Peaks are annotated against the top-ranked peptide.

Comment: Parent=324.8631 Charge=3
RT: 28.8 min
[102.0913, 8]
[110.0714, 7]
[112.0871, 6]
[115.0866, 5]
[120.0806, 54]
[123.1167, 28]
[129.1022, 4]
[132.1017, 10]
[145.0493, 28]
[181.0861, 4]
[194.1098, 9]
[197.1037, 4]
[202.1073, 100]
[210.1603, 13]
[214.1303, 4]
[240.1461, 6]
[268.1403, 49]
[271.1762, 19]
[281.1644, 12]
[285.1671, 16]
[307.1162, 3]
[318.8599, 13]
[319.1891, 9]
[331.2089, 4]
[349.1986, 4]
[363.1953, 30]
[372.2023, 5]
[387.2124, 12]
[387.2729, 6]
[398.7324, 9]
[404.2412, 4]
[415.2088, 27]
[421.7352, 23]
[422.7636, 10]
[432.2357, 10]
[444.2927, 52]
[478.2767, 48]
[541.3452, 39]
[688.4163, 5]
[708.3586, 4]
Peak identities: 112.0871 (imm(R-NH3)); 120.0806 (imm(F)); 132.1017 (y1+); 214.1303 (internal GR); 268.1403 (b2-NH3+); 271.1762 (y5++); 285.1671 (b2+); 318.8599 (precursor-H2O+++); 319.1891 (precursor-NH3+++); 363.1953 (b6-NH3++); 387.2729 (y3+); 404.2412 (a3+); 415.2088 (b3-NH3+); 422.7636 (y7++); 432.2357 (b3+); 444.2927 (y4+); 541.3452 (y5+); 688.4163 (y6+)
ID: QRFPGRVL
Posterior probability: 0.99
Molecular formula: C44H73N15O10
Monoisotopic mass: 971.5665 Da
Error: +1.0 ppm
Intensity explained: 51%
Cleavages seen: 6 of 7
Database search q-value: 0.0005
Neutral mass: 971.567 Da

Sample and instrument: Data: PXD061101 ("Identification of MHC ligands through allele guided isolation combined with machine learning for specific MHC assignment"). Sample source (organism): Homo sapiens. The sample: strain: LP-1; material: cell line MHC class I immunopeptides; extract: 35% acetonitrile C18 elution. The spectra come from peptides that were not subjected to protease digestion. Instrument used: Q Exactive. Fragmentation used: HCD.